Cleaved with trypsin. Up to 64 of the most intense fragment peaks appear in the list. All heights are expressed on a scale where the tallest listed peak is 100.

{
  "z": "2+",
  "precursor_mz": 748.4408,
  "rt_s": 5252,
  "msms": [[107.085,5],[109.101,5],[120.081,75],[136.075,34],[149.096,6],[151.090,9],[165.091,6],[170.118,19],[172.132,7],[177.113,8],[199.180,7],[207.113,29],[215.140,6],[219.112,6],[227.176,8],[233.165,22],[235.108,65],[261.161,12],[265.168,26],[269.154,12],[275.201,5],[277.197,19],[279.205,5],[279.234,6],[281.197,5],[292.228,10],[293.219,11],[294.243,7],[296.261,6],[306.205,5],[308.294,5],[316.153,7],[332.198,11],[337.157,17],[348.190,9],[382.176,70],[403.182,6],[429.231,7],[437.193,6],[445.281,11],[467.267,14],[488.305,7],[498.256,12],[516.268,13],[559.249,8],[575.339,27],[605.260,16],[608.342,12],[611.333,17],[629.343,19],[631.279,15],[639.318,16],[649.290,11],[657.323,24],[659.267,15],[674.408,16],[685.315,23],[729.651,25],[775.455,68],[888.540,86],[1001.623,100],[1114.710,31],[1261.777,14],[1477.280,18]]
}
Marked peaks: y4 (488.31), y5 (575.34), y6 (674.41), y7 (775.46), y8 (888.54), y9 (1001.62), y10 (1114.71), y11 (1261.78), b2 (235.11), b3 (382.18), b5 (608.34), a2 (207.11), int(IL-CO) (199.18), int(LT) (215.14), int(AF) (219.11), int(IL) (227.18), int(FI-CO) (233.17), int(FI) (261.16), int(SDI) (316.15), int(AFI) (332.20), int(TVSD) (403.18), int(SDII) (429.23), int(AFIL) (445.28), Imm-F (120.08), Imm-Y (136.08)
Plausible peptides:
1. YAFILLTVSDIIK, secure
PTMs: none | Precursor mass error: -1.8 ppm | Explained intensity: 61% | Bonds covered: 8 of 12 | Order taken from the database: Y1-A2, D10-K13